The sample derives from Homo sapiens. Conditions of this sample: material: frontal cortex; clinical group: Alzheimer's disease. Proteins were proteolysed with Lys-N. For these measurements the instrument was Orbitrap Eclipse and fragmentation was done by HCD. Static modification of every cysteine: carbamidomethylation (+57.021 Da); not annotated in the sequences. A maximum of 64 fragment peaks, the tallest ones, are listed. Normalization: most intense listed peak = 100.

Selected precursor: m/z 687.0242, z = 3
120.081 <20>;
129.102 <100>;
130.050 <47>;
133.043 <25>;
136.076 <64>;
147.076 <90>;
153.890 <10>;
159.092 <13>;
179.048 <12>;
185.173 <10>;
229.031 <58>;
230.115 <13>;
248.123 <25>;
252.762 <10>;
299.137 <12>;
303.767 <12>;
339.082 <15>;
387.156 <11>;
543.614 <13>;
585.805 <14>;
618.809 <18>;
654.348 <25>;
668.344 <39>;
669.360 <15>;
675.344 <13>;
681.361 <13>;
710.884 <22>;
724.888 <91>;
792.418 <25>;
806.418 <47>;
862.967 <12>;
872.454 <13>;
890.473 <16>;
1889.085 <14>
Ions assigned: 120.08 immonium F, 130.05 y1-17, 136.08 immonium Y, 147.08 y1, 230.12 y2-18, 248.12 y2, 618.81 b11^2, 668.34 b12^2, 724.89 b13^2, 806.42 b14^2, 862.97 b15^2
Candidates:
- KYGDAFIRGNNVLYISTQ	90%
PTMs: none | Chemical formula: C93H143N25O28 | Monoisotopic mass: 2058.0534 Da | Precursor error: -1.3 ppm | Precursor neutral mass: 2058.051 Da